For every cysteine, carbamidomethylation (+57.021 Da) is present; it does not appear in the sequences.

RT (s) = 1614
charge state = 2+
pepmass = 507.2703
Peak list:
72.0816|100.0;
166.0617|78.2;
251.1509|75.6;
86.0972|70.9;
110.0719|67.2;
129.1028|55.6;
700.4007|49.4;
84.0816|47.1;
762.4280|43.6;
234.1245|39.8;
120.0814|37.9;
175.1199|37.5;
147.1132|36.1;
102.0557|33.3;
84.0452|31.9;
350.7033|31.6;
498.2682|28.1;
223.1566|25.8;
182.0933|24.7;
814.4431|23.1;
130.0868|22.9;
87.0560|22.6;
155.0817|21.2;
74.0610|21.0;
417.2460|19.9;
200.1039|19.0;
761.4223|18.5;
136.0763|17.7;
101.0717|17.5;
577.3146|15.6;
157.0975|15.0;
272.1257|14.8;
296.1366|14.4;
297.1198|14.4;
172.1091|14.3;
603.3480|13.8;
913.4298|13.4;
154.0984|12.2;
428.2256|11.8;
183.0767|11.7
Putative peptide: QANPSVLER
Confidence: near certain
Formula: C42H72N14O15; Monoisotopic mass: 1012.5302 Da; Error: -4.1 ppm; Matched intensity: 46%; Protein match: 40S small subunit processome assembly factor 1 (FSAF1, Q8NDD1); Position in protein: 151-159; Stretches of unproven order: Q1-A2, S5-V6, L7-E8
Marked peaks: {"imm(V)": 72.0816, "imm(L/I)": 86.0972, "y(6)+": 700.4007, "y(1)+": 175.1199, "imm(E)": 102.0557, "imm(E-H2O)": 84.0452, "y(6)++": 350.7033, "p-H2O++": 498.2682, "b(2)-H2O+": 182.0933, "y(7)+": 814.4431, "imm(N)": 87.0560, "y(3)+": 417.2460, "b(2)+": 200.1039, "a(1)+": 101.0717, "b(3)-H2O+": 296.1366, "b(3)-NH3+": 297.1198, "a(2)+": 172.1091, "y(5)+": 603.3480, "b(2)-NH3+": 183.0767}

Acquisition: Origin (species): Homo sapiens. Sample details: treatment: vehicle (DMSO); time: 7 h; method: label-free. The enzyme used for digestion was trypsin. Ions fragmented via HCD.